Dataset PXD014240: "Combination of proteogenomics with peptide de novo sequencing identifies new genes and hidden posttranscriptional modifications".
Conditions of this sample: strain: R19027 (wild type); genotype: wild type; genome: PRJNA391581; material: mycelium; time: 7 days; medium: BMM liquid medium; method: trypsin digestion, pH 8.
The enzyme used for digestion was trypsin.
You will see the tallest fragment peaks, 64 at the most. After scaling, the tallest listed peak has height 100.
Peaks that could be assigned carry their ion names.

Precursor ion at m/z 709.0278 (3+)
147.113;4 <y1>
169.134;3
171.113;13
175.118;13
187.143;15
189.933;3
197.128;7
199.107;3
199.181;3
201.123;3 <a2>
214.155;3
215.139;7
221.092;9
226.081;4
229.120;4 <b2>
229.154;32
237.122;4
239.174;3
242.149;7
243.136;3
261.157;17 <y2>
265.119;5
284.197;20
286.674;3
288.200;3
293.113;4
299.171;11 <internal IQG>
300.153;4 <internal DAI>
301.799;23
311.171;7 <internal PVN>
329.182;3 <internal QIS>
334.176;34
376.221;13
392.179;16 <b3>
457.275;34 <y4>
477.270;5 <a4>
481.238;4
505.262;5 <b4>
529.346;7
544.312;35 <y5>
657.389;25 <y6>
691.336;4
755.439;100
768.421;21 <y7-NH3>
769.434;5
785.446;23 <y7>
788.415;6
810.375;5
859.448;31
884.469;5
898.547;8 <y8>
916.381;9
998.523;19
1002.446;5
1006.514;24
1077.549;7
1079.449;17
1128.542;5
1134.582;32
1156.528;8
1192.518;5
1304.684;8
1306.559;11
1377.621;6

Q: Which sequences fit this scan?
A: {"LDYIQGM[+15.9949]GFDAIQISPVNK": "99%"}
Another precursor seems to contribute: IGLGAFAEELIER [z=2] - b2 = 171.113, y1 = 175.118, b3 = 284.197, y6 = 788.415, y7 = 859.448, y8 = 1006.514, y9 = 1077.549, y10 = 1134.582, y12 = 1304.684